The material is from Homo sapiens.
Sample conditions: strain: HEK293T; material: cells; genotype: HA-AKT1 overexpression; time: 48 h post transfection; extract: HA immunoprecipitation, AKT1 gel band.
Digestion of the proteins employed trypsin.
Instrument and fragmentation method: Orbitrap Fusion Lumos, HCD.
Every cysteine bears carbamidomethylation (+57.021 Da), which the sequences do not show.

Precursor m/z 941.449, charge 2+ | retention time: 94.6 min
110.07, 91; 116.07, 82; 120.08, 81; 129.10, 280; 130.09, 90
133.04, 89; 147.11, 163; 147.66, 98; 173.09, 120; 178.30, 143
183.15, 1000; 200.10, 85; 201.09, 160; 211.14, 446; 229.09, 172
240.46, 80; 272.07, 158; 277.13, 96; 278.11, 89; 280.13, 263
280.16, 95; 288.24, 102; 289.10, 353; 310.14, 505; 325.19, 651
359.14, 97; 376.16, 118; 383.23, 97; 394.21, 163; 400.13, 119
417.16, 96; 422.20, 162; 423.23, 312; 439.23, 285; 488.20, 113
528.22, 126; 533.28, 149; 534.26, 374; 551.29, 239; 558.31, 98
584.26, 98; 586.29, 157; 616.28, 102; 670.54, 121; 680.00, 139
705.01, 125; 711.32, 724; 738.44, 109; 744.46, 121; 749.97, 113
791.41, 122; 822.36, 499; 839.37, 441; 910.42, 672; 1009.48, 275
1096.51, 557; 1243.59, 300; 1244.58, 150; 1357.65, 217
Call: EAPLNNFSVAQCQLM[+31.9898]K (probable)
Modified residues: dioxidation on M15; Molecular formula: C79H128N22O27S2; Calculated monoisotopic mass: 1880.8761 Da; Explained intensity: 74%; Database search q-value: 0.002; Species: Homo sapiens; Observed mass: 1880.883 Da; Order not fixed by the main ion series: E1-A2, P3-N6
Peak assignments:
110.07, 91 none; 116.07, 82 none; 120.08, 81 immonium F; 129.10, 280 y1-H2O; 130.09, 90 y1-NH3
133.04, 89 immonium C(cam); 147.11, 163 y1; 147.66, 98 none; 173.09, 120 a2; 178.30, 143 none
183.15, 1000 internal PL-CO; 200.10, 85 internal AQ; 201.09, 160 b2; 211.14, 446 internal PL; 229.09, 172 internal NN
240.46, 80 none; 272.07, 158 none; 277.13, 96 none; 278.11, 89 none; 280.13, 263 b3-H2O
280.16, 95 none; 288.24, 102 none; 289.10, 353 internal QC; 310.14, 505 y2; 325.19, 651 internal PLN
359.14, 97 none; 376.16, 118 internal NNF; 383.23, 97 none; 394.21, 163 none; 400.13, 119 none
417.16, 96 internal QCQ; 422.20, 162 none; 423.23, 312 y3; 439.23, 285 internal PLNN; 488.20, 113 none
528.22, 126 none; 533.28, 149 y4-H2O; 534.26, 374 y4-NH3; 551.29, 239 y4; 558.31, 98 none
584.26, 98 none; 586.29, 157 internal PLNNF; 616.28, 102 none; 670.54, 121 none; 680.00, 139 none
705.01, 125 none; 711.32, 724 y5; 738.44, 109 none; 744.46, 121 none; 749.97, 113 none
791.41, 122 none; 822.36, 499 y6-NH3; 839.37, 441 y6; 910.42, 672 y7; 1009.48, 275 y8
1096.51, 557 y9; 1243.59, 300 y10; 1244.58, 150 none; 1357.65, 217 none